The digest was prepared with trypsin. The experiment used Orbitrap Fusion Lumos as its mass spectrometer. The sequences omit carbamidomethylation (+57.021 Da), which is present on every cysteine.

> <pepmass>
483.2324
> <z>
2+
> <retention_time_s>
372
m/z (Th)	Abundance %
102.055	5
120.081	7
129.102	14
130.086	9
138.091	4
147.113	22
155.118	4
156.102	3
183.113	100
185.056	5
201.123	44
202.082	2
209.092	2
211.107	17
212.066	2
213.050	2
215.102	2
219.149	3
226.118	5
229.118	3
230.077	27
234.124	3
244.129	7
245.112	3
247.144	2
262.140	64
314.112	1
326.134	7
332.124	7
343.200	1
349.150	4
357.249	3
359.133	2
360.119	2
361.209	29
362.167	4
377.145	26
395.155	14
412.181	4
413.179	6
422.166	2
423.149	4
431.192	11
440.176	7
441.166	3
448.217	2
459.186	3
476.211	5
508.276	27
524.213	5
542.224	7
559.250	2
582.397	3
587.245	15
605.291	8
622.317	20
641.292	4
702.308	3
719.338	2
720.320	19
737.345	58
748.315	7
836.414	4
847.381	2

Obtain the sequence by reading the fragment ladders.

Since the precursor at m/z 483.2324 has charge 2+, its neutral mass is 964.450 Da.

y ions, from the C-terminus, starting at water plus a proton (19.018):
y1 147.113: +128.095 = K
y2 262.140: +115.027 = D
y3 361.209: +99.069 = V
y4 508.276: +147.067 = F
y5 622.317: +114.041 = N
y6 737.345: +115.028 = D
y7 836.414: +99.069 = V
MH+ exceeds the last y ion by 129.04, corresponding to E

The matching sequence is EVDNFVDK, which has a calculated mass of 964.450 Da.

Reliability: 99%
Ions assigned:
- a1, 102.055
- imm F, 120.081
- y1-18, 129.102
- y1-17, 130.086
- y1, 147.113
- a2, 201.123
- int(DN-28), 202.082
- b2-18, 211.107
- int(VD), 215.102
- int(FV-28), 219.149
- b2, 229.118
- int(DN), 230.077
- y2-18, 244.129
- y2-17, 245.112
- int(FV), 247.144
- y2, 262.140
- b3-18, 326.134
- y3-18, 343.200
- y3, 361.209
- int(DNF), 377.145
- b4-18, 440.176
- int(VDNF), 476.211
- y4, 508.276
- b5-18, 587.245
- y5-17, 605.291
- y5, 622.317
- y6-18, 719.338
- y6-17, 720.320
- y6, 737.345
- y7, 836.414